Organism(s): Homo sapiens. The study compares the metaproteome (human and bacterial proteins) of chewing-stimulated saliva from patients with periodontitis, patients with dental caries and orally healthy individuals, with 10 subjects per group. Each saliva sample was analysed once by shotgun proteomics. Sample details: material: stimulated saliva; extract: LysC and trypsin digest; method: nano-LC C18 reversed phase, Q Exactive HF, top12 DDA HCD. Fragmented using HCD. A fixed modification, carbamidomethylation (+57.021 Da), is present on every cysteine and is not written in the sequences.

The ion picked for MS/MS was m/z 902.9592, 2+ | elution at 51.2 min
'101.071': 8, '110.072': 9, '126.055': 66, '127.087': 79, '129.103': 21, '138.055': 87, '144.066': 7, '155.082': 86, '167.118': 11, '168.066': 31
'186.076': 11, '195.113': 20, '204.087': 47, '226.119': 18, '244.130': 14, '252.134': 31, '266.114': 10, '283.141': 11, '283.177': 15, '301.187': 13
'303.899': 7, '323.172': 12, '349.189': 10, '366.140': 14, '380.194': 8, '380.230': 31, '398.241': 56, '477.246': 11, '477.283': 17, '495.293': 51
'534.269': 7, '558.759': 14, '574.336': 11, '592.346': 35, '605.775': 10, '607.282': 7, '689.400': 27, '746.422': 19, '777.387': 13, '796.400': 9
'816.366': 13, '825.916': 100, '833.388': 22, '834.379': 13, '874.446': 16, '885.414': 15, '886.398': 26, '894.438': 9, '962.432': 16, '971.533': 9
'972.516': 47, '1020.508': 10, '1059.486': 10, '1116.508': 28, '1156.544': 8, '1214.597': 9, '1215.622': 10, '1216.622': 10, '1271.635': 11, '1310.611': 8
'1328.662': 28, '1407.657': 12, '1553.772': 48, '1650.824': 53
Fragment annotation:
m/z 825.916: y17^2
m/z 155.082: b2
m/z 127.087: a2
m/z 398.241: y4
m/z 1650.824: y17
m/z 495.293: y5
m/z 1553.772: y16
m/z 972.516: y10
m/z 592.346: y6
m/z 252.134: b3
m/z 380.230: y4-H2O
m/z 1116.508: b12
m/z 1328.662: y14
m/z 689.400: y7
m/z 833.388: b9
m/z 129.103: y1-H2O
m/z 195.113: int PP
m/z 746.422: y8
m/z 226.119: int PQ
m/z 874.446: y18^2
m/z 283.177: y3-H2O
m/z 301.187: y3
m/z 777.387: y16^2
m/z 816.366: b9-NH3
m/z 1407.657: b15
m/z 323.172: int PPQ
m/z 1271.635: y13
m/z 477.246: b5
m/z 283.141: int PQG
m/z 167.118: int PP-CO
m/z 349.189: b4
m/z 1059.486: b11
m/z 894.438: precursor-NH3^2
m/z 1310.611: b14
m/z 380.194: int PPQG
m/z 101.071: Q immonium
m/z 534.269: b6
Sequences that fit:
1. GPPPQGGNQPQ(deam)GPPPPPGK 0.90
Mods: deamidation on Q11; Chemical formula: C80H121N23O25; Monoisotopic mass: 1803.8904 Da; Precursor error: +7.4 ppm; Share of listed intensity explained: 67%; Bond coverage: 13 of 18; Precursor neutral mass: 1803.904 Da; Residues the ladder does not order: G7-Q9, P10-Q11, P17-K19